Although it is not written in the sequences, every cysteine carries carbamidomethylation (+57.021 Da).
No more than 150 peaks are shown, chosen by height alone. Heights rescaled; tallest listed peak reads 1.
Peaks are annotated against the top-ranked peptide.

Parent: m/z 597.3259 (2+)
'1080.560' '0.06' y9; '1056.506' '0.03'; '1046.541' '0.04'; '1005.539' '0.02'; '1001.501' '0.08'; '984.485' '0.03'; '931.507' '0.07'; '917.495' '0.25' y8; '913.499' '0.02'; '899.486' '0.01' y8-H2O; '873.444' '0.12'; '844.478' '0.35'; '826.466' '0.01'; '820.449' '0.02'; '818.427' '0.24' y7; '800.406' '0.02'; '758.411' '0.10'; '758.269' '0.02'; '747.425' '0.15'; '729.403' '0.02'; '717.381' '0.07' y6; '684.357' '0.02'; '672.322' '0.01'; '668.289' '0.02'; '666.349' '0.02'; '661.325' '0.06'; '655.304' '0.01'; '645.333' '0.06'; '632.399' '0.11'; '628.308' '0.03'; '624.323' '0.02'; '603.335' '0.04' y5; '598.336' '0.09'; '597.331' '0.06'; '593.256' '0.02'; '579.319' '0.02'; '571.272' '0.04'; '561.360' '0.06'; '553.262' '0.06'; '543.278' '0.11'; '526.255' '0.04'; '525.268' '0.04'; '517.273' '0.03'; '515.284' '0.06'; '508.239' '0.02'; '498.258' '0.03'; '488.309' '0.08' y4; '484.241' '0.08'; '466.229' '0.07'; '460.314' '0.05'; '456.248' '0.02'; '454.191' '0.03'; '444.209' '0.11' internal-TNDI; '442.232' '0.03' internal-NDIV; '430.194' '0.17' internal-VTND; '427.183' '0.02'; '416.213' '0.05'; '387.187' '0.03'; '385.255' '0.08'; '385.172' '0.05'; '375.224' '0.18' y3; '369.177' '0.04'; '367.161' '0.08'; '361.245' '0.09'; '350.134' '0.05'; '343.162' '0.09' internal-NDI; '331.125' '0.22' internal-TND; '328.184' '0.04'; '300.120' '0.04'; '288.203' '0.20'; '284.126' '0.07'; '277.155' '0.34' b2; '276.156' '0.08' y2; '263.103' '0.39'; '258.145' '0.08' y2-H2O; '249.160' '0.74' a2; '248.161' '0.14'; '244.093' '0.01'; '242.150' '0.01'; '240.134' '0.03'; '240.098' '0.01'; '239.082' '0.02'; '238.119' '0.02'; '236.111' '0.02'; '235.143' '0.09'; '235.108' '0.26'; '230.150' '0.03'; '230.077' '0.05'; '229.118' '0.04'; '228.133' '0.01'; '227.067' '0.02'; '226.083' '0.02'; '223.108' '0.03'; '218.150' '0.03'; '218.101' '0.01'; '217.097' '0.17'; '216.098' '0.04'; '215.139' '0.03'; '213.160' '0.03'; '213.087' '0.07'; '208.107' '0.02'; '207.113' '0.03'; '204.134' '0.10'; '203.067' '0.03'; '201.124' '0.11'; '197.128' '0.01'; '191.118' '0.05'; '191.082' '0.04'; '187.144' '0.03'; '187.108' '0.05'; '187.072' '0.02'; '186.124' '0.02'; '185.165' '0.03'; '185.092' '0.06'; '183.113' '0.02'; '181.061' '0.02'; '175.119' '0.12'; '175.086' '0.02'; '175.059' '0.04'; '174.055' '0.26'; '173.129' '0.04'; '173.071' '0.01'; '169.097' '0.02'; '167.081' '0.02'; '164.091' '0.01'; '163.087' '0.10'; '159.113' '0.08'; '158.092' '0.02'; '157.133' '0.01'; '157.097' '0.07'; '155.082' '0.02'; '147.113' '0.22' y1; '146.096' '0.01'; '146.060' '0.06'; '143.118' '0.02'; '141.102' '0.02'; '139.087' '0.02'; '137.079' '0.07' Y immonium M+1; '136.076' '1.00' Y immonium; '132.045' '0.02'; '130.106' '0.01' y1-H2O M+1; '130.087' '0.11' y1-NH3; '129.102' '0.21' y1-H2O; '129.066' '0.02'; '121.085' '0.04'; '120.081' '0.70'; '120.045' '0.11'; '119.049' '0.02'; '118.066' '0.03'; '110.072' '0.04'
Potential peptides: {"IYVTNDIVEK": "99%"}
PTMs: none
Elemental formula: C54H88N12O18
Mass error: +2.8 ppm
Intensity explained: 37%
Bonds covered: 9 of 9
Precursor neutral mass: 1192.637 Da
Residues whose order the peaks leave open: none

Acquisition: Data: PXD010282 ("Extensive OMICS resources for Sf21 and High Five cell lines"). The study covers Spodoptera frugiperda and Trichoplusia ni. Sample details: strain: Sf21; material: cells; extract: tryptic peptides, high pH reversed-phase prefractionated; method: MaxQuant Andromeda peak list, HCD FTMS. enzyme=trypsin. Peaks come from MaxQuant's processed lists, in which most multiply charged fragments are given as 1+.